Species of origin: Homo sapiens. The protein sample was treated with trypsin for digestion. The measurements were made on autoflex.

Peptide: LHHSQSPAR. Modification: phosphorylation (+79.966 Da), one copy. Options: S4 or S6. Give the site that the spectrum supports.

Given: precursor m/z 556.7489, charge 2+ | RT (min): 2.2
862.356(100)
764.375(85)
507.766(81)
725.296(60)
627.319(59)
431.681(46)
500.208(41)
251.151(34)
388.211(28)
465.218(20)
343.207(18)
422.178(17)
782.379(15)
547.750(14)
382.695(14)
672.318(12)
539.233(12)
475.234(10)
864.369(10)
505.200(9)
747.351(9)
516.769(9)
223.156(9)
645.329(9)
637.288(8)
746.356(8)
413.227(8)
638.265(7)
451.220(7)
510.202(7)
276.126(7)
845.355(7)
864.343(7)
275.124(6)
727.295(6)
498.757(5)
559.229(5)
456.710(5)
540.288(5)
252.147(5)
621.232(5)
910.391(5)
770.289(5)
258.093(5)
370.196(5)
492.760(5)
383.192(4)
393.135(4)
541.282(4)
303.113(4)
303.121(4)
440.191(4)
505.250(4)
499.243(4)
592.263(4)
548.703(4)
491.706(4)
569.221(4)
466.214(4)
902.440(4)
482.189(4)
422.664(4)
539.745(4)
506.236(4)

Site = S6; peptide = LHHSQS[Phospho]PAR. With the modification on S6 there is a fit to b4 at 475.234, y4 at 510.202 and y5 at 638.265; with it on S4 there is not.

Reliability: 0.99
Marked peaks:
343.207 → y3
510.202 → y4
638.265 → y5
725.296 → y6
862.356 → y7
431.681 → y7^2
500.208 → y8^2
251.151 → b2
388.211 → b3
475.234 → b4
770.289 → b6
540.288 → y5-H3PO4
621.232 → y5-NH3
627.319 → y6-H3PO4
764.375 → y7-H3PO4
382.695 → y7-H3PO4^2
451.220 → y8-H3PO4^2
491.706 → y8-NH3^2
370.196 → b3-H2O
672.318 → b6-H3PO4
223.156 → a2
507.766 → parent-H3PO4^2
547.750 → parent-H2O^2
275.124 → internal-HH